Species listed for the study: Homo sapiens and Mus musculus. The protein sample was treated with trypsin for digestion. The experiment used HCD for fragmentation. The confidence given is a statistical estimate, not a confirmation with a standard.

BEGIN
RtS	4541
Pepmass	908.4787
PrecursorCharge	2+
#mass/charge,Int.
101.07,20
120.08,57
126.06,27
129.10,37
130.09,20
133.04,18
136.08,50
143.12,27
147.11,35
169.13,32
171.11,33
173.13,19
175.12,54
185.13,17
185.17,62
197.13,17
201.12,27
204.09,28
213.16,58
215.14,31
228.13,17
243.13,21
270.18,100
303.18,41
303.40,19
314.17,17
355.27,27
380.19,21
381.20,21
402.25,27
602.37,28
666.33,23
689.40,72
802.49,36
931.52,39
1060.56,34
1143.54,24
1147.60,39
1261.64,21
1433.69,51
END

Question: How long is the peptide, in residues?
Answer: Its length is 17 residues.

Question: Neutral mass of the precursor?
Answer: The neutral mass is 1814.943 Da, from (m/z − 1.00728) × 2.

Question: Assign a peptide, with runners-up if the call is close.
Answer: VLGLGDNSEELSSLVQR
How sure: 99%

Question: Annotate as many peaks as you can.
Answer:
  175.12 y1+
  303.18 y2+
  402.25 y3+
  602.37 y5+
  689.40 y6+
  802.49 y7+
  931.52 y8+
  1060.56 y9+
  1147.60 y10+
  1261.64 y11+
  1433.69 y13+
  213.16 b2+
  270.18 b3+
  185.17 a2+
  143.12 LG-CO internal
  171.11 LG internal
  173.13 LS-CO internal
  201.12 LS internal
  215.14 EL-CO internal
  228.13 VQ internal
  243.13 EL internal
  101.07 immonium Q

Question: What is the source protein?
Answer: Phospholipase B1, membrane-associated (Plb1, Q3TTY0, Mus musculus), residues 588 to 604.

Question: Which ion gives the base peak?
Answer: You are looking at b3+ at m/z 270.18, which corresponds to the first 3 residues (VLG), charge 1+.